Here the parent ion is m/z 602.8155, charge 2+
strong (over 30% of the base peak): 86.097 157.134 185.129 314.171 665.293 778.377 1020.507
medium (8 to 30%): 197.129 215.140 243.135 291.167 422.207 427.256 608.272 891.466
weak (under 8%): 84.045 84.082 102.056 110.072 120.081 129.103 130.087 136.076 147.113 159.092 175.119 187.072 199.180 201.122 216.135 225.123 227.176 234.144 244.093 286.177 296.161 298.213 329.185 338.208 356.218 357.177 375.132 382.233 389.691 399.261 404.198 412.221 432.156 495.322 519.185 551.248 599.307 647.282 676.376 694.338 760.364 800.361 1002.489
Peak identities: y_7 (665.293) | a_2 (157.134) | y_8 (778.377) | b_3 (314.171) | b_2 (185.129) | imm(L/I) (86.097) | y_10 (1020.507) | y_9 (891.466) | y_4 (422.207) | b_4 (427.256) | IE-CO internal (215.140) | y_3 (291.167) | IE internal (243.135) | y_6 (608.272) | y_1-H2O (129.103) | GGE internal (244.093) | y_10-H2O (1002.489) | y_2 (234.144) | a_4 (399.261) | y_7-H2O (647.282) | IEI internal (356.218) | imm(K-NH3) (84.082) | y_5 (551.248) | y_8++ (389.691) | imm(E) (102.056) | y_1 (147.113) | y_8-H2O (760.364) | imm(E-H2O) (84.045) | IEI-H2O internal (338.208) | y_1-NH3 (130.087) | a_3 (286.177) | y_2-H2O (216.135) | GE internal (187.072) | IL internal (227.176) | GGEM internal (375.132) | LGGE internal (357.177) | IL-CO internal (199.180) | y_4-H2O (404.198) | IE-H2O internal (225.123) | b_3-H2O (296.161)
Call: AIEILGGEMGSK
Match confidence: 0.99
Modifications: none; Formula: C51H89N13O18S; Monoisotopic mass: 1203.6169 Da; Matched intensity: 94%; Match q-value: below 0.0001; From protein: fumarate hydratase (BJF96_g5367, A0A2J8D115); Taxon: Verticillium dahliae; Precursor neutral mass: 1203.616 Da

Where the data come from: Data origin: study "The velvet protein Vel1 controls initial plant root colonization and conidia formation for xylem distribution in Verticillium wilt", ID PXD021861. This sample is of Verticillium dahliae JR2 origin. The sample: strain: JR2; material: mycelium; medium: potato dextrose medium; time: 72 h growth; extract: GFP-Trap affinity pull-down. Enzyme used for proteolysis: trypsin. Run on Q Exactive HF. Peaks come from MaxQuant's processed lists, in which most multiply charged fragments are given as 1+.